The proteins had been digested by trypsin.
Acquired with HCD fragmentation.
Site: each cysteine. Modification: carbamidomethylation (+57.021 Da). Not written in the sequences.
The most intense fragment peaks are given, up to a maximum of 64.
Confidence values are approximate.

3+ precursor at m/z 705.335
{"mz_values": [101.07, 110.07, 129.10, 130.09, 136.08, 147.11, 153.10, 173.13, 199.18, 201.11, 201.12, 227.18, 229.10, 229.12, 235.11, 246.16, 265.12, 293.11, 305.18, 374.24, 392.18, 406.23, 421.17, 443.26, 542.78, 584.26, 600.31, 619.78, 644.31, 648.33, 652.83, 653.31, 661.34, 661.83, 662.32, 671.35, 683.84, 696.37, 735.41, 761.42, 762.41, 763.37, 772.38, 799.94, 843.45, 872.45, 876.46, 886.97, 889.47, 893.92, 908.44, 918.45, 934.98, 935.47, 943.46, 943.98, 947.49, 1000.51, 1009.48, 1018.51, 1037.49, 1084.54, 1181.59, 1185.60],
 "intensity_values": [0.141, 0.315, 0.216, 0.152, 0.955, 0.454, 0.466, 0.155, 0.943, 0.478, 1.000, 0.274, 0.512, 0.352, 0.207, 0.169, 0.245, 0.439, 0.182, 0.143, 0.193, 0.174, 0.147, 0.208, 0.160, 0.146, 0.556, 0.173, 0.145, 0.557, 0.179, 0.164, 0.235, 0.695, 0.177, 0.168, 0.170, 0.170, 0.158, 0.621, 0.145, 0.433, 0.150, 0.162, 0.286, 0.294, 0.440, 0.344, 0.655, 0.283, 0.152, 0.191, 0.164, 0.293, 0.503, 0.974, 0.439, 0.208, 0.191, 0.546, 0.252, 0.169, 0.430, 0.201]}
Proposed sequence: PMVNESDGVTHALYPQEAR [99%]
Elemental formula: C90H140N26O31S | Calculated monoisotopic mass: 2112.9899 Da | Bond coverage: 11 of 18 | Residues whose order the peaks leave open: P1-M2, N4-E5, S6-D7, G8-V9, P15-E17, A18-R19
Labelled peaks: 101.07 -> Q immonium | 110.07 -> H immonium | 136.08 -> Y immonium | 201.11 -> a2 | 246.16 -> y2 | 542.78 -> y9^2+ | 584.26 -> b11^2+ | 600.31 -> y5 | 619.78 -> b12^2+ | 671.35 -> y12^2+ | 763.37 -> y6 | 772.38 -> y14^2+ | 876.46 -> y7 | 893.92 -> y16^2+ | 943.46 -> y17^2+ | 947.49 -> y8 | 1084.54 -> y9 | 1185.60 -> y10